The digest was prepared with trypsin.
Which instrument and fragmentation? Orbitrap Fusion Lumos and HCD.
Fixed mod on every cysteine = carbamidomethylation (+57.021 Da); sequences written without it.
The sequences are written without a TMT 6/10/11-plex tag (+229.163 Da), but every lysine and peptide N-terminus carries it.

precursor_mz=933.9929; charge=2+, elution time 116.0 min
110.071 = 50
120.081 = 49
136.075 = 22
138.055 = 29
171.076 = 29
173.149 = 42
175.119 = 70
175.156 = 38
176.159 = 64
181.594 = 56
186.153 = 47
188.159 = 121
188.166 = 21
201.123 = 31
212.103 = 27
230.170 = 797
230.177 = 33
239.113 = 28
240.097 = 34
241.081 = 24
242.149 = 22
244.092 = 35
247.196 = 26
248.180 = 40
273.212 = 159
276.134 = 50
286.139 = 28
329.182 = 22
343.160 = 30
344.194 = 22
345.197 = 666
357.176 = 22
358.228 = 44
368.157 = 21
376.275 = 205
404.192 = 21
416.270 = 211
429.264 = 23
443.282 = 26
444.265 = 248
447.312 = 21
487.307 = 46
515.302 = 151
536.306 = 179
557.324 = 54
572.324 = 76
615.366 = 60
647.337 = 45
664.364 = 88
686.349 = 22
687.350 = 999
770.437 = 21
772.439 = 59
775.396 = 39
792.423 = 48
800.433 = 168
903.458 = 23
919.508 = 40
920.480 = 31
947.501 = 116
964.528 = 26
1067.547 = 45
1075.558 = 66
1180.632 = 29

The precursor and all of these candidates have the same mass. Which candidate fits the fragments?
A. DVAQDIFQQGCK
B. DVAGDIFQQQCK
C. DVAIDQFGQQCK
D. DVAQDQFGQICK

DVAGDIFQQQCK, option B.

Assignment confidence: almost certain
Fragment annotation: 376.275: y1+; 536.306: y2+; 664.364: y3+; 792.423: y4+; 920.480: y5+; 1067.547: y6+; 1180.632: y7+; 345.197: b1+; 444.265: b2+; 515.302: b3+; 572.324: b4+; 687.350: b5+; 800.433: b6+; 947.501: b7+; 1075.558: b8+; 647.337: y3-NH3+; 775.396: y4-NH3+; 903.458: y5-NH3+; 416.270: a2+; 487.307: a3+; 772.439: a6+; 919.508: a7+; 244.092: internal AGD; 276.134: internal FQ; 286.139: internal GDI; 343.160: internal VAGD; 357.176: internal AGDI; 404.192: internal FQQ; 120.081: immonium F; 230.170: tag ion